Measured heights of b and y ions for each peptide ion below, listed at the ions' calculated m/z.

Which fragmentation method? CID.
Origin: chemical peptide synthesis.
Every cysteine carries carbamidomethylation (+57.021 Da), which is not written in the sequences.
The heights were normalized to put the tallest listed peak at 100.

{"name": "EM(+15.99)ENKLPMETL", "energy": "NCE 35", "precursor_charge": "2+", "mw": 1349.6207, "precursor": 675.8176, "peak_list": {"233.150": [11, "y2"], "277.085": [3, "b2"], "362.192": [5, "y3"], "381.179": [2, "b6(2+)"], "406.128": [3, "b3"], "416.236": [3, "y7(2+)"], "473.257": [5, "y8(2+)"], "493.233": [2, "y4"], "495.225": [4, "b8(2+)"], "520.171": [7, "b4"], "537.779": [6, "y9(2+)"], "559.746": [11, "b9(2+)"], "590.285": [100, "y5"], "610.270": [44, "b10(2+)"], "611.296": [11, "y10(2+)"], "648.266": [51, "b5"], "703.370": [14, "y6"], "761.350": [39, "b6"], "831.464": [5, "y7"], "858.403": [2, "b7"], "945.507": [10, "y8"], "989.443": [9, "b8"], "1074.550": [9, "y9"], "1118.486": [16, "b9"], "1219.533": [1, "b10"], "1221.585": [1, "y10"]}}

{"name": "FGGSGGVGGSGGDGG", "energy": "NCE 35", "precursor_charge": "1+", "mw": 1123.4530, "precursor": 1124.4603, "peak_list": {"349.151": [1, "b4"], "362.131": [1, "y5"], "406.172": [1, "b5"], "449.163": [3, "y6"], "463.194": [1, "b6"], "506.184": [4, "y7"], "562.262": [9, "b7"], "563.206": [44, "y8"], "619.283": [5, "b8"], "662.274": [11, "y9"], "676.305": [4, "b9"], "719.295": [15, "y10"], "763.337": [7, "b10"], "776.317": [21, "y11"], "820.358": [3, "b11"], "863.349": [10, "y12"], "877.380": [4, "b12"], "920.370": [38, "y13"], "977.392": [8, "y14"], "992.407": [100, "b13"], "1049.428": [8, "b14"]}}

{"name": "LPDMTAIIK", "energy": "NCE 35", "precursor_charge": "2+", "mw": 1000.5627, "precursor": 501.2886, "peak_list": {"147.113": [1, "y1"], "211.144": [4, "b2"], "222.663": [1, "y4(2+)"], "260.197": [3, "y2"], "273.186": [1, "y5(2+)"], "326.171": [1, "b3"], "373.281": [3, "y3"], "396.220": [1, "y7(2+)"], "444.318": [1, "y4"], "444.747": [100, "y8(2+)"], "457.212": [2, "b4"], "545.366": [5, "y5"], "558.259": [1, "b5"], "629.296": [1, "b6"], "676.406": [4, "y6"], "742.380": [5, "b7"], "791.433": [22, "y7"], "855.464": [2, "b8"], "888.486": [12, "y8"]}}

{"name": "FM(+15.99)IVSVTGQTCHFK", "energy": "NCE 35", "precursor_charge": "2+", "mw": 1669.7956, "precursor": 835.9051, "peak_list": {"294.181": [4, "y2"], "295.111": [16, "b2"], "408.195": [24, "b3"], "431.240": [6, "y3"], "439.203": [4, "y7(2+)"], "507.264": [15, "b4"], "539.261": [6, "y9(2+)"], "582.777": [5, "y10(2+)"], "591.271": [9, "y4"], "594.296": [11, "b5"], "632.311": [2, "y11(2+)"], "688.853": [33, "y12(2+)"], "689.318": [16, "b12(2+)"], "692.318": [19, "y5"], "693.364": [14, "b6"], "762.371": [18, "y13(2+)"], "762.852": [18, "b13(2+)"], "820.377": [12, "y6"], "877.398": [60, "y7"], "978.446": [94, "y8"], "979.492": [24, "b9"], "1077.515": [32, "y9"], "1080.539": [15, "b10"], "1164.547": [100, "y10"], "1240.570": [4, "b11"], "1263.615": [40, "y11"], "1376.699": [25, "y12"], "1377.629": [15, "b12"], "1523.734": [15, "y13"], "1524.697": [31, "b13"]}}

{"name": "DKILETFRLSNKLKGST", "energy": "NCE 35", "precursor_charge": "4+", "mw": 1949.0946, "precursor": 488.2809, "peak_list": {"207.098": [1, "y2"], "211.803": [1, "y6(3+)"], "235.652": [2, "b4(2+)"], "244.129": [17, "b2"], "249.817": [1, "y7(3+)"], "253.153": [8, "y5(2+)"], "264.119": [1, "y3"], "300.174": [1, "b5(2+)"], "317.200": [3, "y6(2+)"], "335.191": [1, "b8(3+)"], "357.213": [18, "b3"], "374.222": [2, "y7(2+)"], "392.214": [12, "y4"], "401.896": [1, "b10(3+)"], "417.579": [3, "y11(3+)"], "417.738": [3, "y8(2+)"], "424.232": [2, "b7(2+)"], "439.910": [3, "b11(3+)"], "451.261": [51, "y12(3+)"], "470.297": [14, "b4"], "474.280": [4, "y9(2+)"], "494.275": [4, "y13(3+)"], "502.282": [1, "b8(2+)"], "505.298": [30, "y5"], "520.303": [9, "b13(3+)"], "531.970": [100, "y14(3+)"], "552.330": [3, "y10(2+)"], "558.824": [4, "b9(2+)"], "563.002": [2, "b14(3+)"], "599.340": [14, "b5"], "602.340": [7, "b10(2+)"], "611.019": [34, "b16(3+)"], "612.363": [1, "y16(3+)"], "625.864": [6, "y11(2+)"], "633.393": [2, "y6"], "659.362": [9, "b11(2+)"], "676.388": [29, "y12(2+)"], "700.388": [1, "b6"], "723.409": [11, "b12(2+)"], "740.910": [59, "y13(2+)"], "747.436": [2, "y7"], "779.951": [1, "b13(2+)"], "797.452": [16, "y14(2+)"], "843.999": [1, "b14(2+)"], "847.456": [2, "b7"], "853.994": [1, "y15(2+)"], "947.552": [1, "y9"], "1003.557": [1, "b8"], "1116.641": [1, "b9"], "1203.673": [1, "b10"], "1317.716": [1, "b11"]}}

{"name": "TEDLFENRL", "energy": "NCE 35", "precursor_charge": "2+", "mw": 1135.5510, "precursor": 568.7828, "peak_list": {"231.098": [32, "b2"], "266.148": [1, "y4(2+)"], "288.203": [5, "y2"], "346.124": [45, "b3"], "396.224": [1, "y6(2+)"], "402.246": [29, "y3"], "453.738": [2, "y7(2+)"], "459.209": [36, "b4"], "503.235": [70, "b8(2+)"], "518.259": [3, "y8(2+)"], "531.289": [71, "y4"], "606.277": [24, "b5"], "678.357": [100, "y5"], "735.320": [11, "b6"], "791.441": [24, "y6"], "849.362": [2, "b7"], "906.468": [90, "y7"], "1005.464": [3, "b8"], "1035.510": [1, "y8"]}}

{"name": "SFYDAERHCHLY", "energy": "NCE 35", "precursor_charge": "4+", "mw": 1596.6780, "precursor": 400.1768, "peak_list": {"182.081": [12, "y1"], "235.108": [7, "b2"], "295.165": [2, "y2"], "295.810": [2, "y6(3+)"], "336.151": [1, "b8(3+)"], "362.503": [10, "y8(3+)"], "365.160": [1, "y5(2+)"], "389.494": [1, "b9(3+)"], "398.171": [1, "b3"], "400.845": [1, "y9(3+)"], "432.224": [1, "y3"], "435.181": [1, "b10(3+)"], "435.193": [1, "b7(2+)"], "443.211": [1, "y6(2+)"], "455.200": [100, "y10(3+)"], "472.875": [3, "b11(3+)"], "503.723": [1, "b8(2+)"], "504.223": [16, "y11(3+)"], "507.732": [2, "y7(2+)"], "513.198": [1, "b4"], "543.251": [6, "y8(2+)"], "583.738": [1, "b9(2+)"], "584.235": [1, "b5"], "600.764": [9, "y9(2+)"], "652.267": [3, "b10(2+)"], "682.296": [1, "y10(2+)"], "713.278": [1, "b6"], "729.314": [1, "y5"], "869.379": [1, "b7"], "1006.438": [1, "b8"]}}

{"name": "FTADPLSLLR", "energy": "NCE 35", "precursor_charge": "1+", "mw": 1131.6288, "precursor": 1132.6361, "peak_list": {"401.287": [1, "y3"], "488.319": [1, "y4"], "532.240": [1, "b5"], "601.403": [1, "y5"], "645.324": [1, "b6"], "698.456": [100, "y6"], "732.356": [1, "b7"], "813.483": [1, "y7"], "845.440": [1, "b8"], "884.520": [1, "y8"], "958.524": [1, "b9"], "985.568": [1, "y9"]}}

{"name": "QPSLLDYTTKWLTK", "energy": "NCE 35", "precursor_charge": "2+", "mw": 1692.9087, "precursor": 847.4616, "peak_list": {"248.160": [10, "y2"], "313.151": [2, "b3"], "361.245": [15, "y3"], "426.235": [4, "b4"], "439.261": [6, "y7(2+)"], "539.319": [9, "b5"], "547.324": [54, "y4"], "574.303": [5, "b10(2+)"], "578.306": [10, "y9(2+)"], "634.848": [15, "y10(2+)"], "654.346": [20, "b6"], "667.343": [8, "b11(2+)"], "675.419": [18, "y5"], "691.390": [23, "y11(2+)"], "734.906": [81, "y12(2+)"], "774.409": [44, "b13(2+)"], "776.466": [25, "y6"], "783.432": [47, "y13(2+)"], "817.409": [35, "b7"], "877.514": [29, "y7"], "918.457": [6, "b8"], "1019.504": [6, "b9"], "1040.578": [100, "y8"], "1147.599": [12, "b10"], "1155.604": [58, "y9"], "1268.688": [24, "y10"], "1333.679": [6, "b11"], "1381.773": [4, "y11"], "1446.763": [8, "b12"], "1468.805": [8, "y12"], "1547.810": [9, "b13"], "1565.857": [4, "y13"]}}

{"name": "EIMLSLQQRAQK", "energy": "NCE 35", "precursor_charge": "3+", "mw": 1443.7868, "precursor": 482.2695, "peak_list": {"138.089": [1, "y2(2+)"], "147.113": [7, "y1"], "243.134": [8, "b2"], "251.658": [2, "y4(2+)"], "275.171": [3, "y2"], "315.688": [8, "y5(2+)"], "346.208": [6, "y3"], "374.174": [3, "b3"], "379.717": [53, "y6(2+)"], "436.259": [95, "y7(2+)"], "487.258": [1, "b4"], "502.310": [11, "y4"], "536.317": [100, "y9(2+)"], "550.300": [2, "b9(2+)"], "574.291": [5, "b5"], "601.837": [91, "y10(2+)"], "630.368": [20, "y5"], "649.848": [3, "b11(2+)"], "658.379": [3, "y11(2+)"], "687.375": [3, "b6"], "758.427": [11, "y6"], "815.433": [1, "b7"], "943.492": [1, "b8"]}}